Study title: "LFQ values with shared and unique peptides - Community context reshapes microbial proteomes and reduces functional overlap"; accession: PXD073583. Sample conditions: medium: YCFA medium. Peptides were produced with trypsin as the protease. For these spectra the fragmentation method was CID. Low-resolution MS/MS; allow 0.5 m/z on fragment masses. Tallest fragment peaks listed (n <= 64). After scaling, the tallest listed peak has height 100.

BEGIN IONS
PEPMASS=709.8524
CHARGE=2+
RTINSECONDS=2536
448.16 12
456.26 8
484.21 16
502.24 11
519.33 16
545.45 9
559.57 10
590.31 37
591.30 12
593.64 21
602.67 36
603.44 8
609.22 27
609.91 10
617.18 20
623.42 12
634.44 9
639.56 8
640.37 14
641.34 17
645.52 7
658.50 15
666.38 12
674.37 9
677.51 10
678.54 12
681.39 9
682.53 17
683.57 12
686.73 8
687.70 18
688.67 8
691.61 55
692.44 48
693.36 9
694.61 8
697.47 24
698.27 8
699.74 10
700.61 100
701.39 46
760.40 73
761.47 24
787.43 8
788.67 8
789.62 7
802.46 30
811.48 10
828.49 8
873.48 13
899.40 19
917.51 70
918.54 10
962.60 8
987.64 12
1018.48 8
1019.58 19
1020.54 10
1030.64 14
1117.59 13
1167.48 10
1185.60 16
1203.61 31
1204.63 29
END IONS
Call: DVSSLDTPQEISK
Conf.: very high
Elemental formula: C59H99N15O25; Cleavages seen: 6 of 12; Taxon: Butyrivibrio fibrisolvens; Precursor neutral mass: 1417.690 Da; Order not fixed by the main ion series: D1-V2, T7-I11, S12-K13
Interpreted peaks: [(484.21, "b5-H2O"), (502.24, "b5"), (602.67, "y11 2+"), (700.61, "precursor-H2O 2+"), (787.43, "a8"), (802.46, "y7"), (917.51, "y8"), (918.54, "y8 M+1"), (1030.64, "y9"), (1117.59, "y10"), (1167.48, "b11-H2O"), (1185.60, "b11"), (1204.63, "y11")]